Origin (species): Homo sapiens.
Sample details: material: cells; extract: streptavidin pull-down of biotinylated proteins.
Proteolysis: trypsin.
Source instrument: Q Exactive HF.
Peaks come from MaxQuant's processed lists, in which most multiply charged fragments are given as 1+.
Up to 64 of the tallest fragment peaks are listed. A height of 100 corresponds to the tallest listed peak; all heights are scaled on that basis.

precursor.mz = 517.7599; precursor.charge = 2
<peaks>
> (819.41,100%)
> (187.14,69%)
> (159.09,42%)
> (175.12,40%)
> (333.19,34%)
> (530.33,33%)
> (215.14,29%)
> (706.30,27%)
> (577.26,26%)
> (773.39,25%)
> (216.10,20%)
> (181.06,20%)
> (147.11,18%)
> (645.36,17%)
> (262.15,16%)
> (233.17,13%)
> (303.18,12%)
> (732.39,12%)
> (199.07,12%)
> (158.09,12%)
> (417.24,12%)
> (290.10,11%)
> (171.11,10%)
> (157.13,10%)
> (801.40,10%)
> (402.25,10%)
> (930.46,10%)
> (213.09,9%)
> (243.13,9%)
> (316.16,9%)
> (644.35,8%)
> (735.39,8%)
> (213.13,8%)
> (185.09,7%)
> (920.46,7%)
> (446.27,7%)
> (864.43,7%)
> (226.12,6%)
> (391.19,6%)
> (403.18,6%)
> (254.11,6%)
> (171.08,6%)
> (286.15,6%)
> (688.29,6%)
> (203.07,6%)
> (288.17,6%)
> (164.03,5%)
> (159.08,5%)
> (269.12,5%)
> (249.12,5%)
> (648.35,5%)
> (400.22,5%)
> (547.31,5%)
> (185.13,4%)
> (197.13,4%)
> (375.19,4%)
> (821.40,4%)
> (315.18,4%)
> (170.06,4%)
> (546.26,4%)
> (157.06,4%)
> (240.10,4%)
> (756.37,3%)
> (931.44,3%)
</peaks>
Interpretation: SQSSDLLER
How sure: 0.99
Could also be: -
PTMs: none
Monoisotopic mass: 1033.5040 Da
Mass error: +1.2 ppm
Matched intensity: 36%
Bonds covered: 6 of 8
Protein's organism: Homo sapiens
Order taken from the database: S1-Q2, L7-E8
Fragment matches:
<peaks>
> (819.41,100%) "y7"
> (187.14,69%) "?"
> (159.09,42%) "?"
> (175.12,40%) "y1"
> (333.19,34%) "?"
> (530.33,33%) "y4"
> (215.14,29%) "?"
> (706.30,27%) "?"
> (577.26,26%) "?"
> (773.39,25%) "?"
> (216.10,20%) "b2"
> (181.06,20%) "?"
> (147.11,18%) "?"
> (645.36,17%) "y5"
> (262.15,16%) "?"
> (233.17,13%) "?"
> (303.18,12%) "?"
> (732.39,12%) "y6"
> (199.07,12%) "b2-NH3"
> (158.09,12%) "y1-NH3"
> (417.24,12%) "y3"
> (290.10,11%) "internal SSD"
> (171.11,10%) "?"
> (157.13,10%) "?"
> (801.40,10%) "y7-H2O"
> (402.25,10%) "?"
> (930.46,10%) "y8-NH3"
> (213.09,9%) "?"
> (243.13,9%) "?"
> (316.16,9%) "?"
> (644.35,8%) "?"
> (735.39,8%) "?"
> (213.13,8%) "?"
> (185.09,7%) "?"
> (920.46,7%) "?"
> (446.27,7%) "?"
> (864.43,7%) "?"
> (226.12,6%) "?"
> (391.19,6%) "?"
> (403.18,6%) "internal SSDL"
> (254.11,6%) "?"
> (171.08,6%) "?"
> (286.15,6%) "y2-H2O"
> (688.29,6%) "?"
> (203.07,6%) "?"
> (288.17,6%) "?"
> (164.03,5%) "?"
> (159.08,5%) "?"
> (269.12,5%) "?"
> (249.12,5%) "?"
> (648.35,5%) "?"
> (400.22,5%) "y3-NH3"
> (547.31,5%) "?"
> (185.13,4%) "?"
> (197.13,4%) "?"
> (375.19,4%) "?"
> (821.40,4%) "?"
> (315.18,4%) "?"
> (170.06,4%) "?"
> (546.26,4%) "?"
> (157.06,4%) "?"
> (240.10,4%) "?"
> (756.37,3%) "?"
> (931.44,3%) "?"
</peaks>